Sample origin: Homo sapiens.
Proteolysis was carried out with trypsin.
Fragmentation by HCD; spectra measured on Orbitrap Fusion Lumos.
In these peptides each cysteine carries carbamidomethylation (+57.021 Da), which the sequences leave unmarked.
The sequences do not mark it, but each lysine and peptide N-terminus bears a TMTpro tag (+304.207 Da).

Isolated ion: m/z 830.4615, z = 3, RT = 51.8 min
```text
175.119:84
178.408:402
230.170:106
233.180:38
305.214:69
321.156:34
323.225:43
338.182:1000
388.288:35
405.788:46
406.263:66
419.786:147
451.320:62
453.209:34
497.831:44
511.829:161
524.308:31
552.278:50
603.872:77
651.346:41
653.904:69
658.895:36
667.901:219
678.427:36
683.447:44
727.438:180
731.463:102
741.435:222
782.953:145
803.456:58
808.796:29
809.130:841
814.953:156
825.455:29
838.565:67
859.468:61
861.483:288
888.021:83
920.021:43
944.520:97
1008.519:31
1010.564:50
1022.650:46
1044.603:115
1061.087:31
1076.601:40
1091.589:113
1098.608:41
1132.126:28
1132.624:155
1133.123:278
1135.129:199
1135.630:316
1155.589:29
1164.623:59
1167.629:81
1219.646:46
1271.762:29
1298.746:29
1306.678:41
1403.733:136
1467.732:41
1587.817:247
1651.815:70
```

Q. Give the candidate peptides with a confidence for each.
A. TKPSPSQFM(+15.99)PLVVDYR (prob. 0.99)

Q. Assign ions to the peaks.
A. 175.12: y1, 338.18: y2, 453.21: y3, 552.28: y4, 651.35: y5, 861.48: y7, 1008.52: y8, 1155.59: y9, 1467.73: y12, 1651.82: y14, 406.26: b1, 838.57: b2, 419.79: b2 2+, 1022.65: b4, 511.83: b4 2+, 603.87: b6 2+, 667.90: b7 2+, 741.44: b8 2+, 814.95: b9 2+, 920.02: b11 2+, 1076.60: b14 2+, 321.16: y2-NH3, 944.52: y8-CH4SO, 1091.59: y9-CH4SO, 1219.65: y10-CH4SO, 1306.68: y11-CH4SO, 1403.73: y12-CH4SO, 1587.82: y14-CH4SO, 658.90: b7-H2O 2+, 809.13: p-CH4SO 3+, 524.31: internal-PLVVD, 305.21: cleaved tag

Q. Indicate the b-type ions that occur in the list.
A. b1, b2, b4, b6, b7, b8, b9, b11 and b14.